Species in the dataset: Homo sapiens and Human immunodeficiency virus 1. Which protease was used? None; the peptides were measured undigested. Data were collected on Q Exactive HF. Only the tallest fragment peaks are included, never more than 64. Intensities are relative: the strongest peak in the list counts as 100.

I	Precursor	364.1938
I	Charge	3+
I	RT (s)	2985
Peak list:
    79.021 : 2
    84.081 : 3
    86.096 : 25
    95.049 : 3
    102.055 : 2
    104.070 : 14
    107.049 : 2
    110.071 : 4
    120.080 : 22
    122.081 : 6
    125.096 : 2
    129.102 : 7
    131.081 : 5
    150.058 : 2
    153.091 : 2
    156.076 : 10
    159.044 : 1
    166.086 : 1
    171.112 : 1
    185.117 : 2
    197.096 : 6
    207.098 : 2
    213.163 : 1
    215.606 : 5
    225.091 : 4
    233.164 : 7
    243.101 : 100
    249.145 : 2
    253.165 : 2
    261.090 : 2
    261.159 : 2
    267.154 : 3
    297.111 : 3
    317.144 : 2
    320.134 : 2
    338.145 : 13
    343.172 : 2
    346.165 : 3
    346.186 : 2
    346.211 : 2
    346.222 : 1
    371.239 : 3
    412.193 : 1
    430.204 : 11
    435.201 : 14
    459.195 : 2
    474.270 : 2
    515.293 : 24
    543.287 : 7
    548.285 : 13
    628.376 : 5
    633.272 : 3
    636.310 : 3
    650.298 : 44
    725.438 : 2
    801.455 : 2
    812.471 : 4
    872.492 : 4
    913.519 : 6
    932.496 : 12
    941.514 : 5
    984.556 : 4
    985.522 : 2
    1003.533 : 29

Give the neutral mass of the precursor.
1089.560 Da, the result of (m/z minus 1.00728) times 3.

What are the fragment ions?
150.058 y1 +M
435.201 y3 +RE
548.285 y4 +L
932.496 y7 +RDL
1003.533 y8 +A
430.204 b4
215.606 b4++
543.287 b5 +L
812.471 b7 +LR
941.514 b8 +E
261.090 y2-H2O
985.522 y8-H2O
412.193 b4-H2O
131.081 a2
515.293 a5
913.519 a8
343.172 internal ARD
86.096 imm L/I
102.055 imm E

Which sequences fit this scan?
* SARDLLREM | 99%

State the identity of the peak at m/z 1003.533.
The peak at m/z 1003.533 is y8: the last 8 residues (ARDLLREM), charge 1+.

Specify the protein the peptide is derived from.
Serine/threonine-protein kinase ULK3 (ULK3, Q6PHR2, Homo sapiens), residues 361 to 369.

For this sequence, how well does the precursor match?
Theoretical m/z 364.1940; mass error -0.5 ppm.

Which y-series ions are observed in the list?
y1, y3, y4, y7 and y8.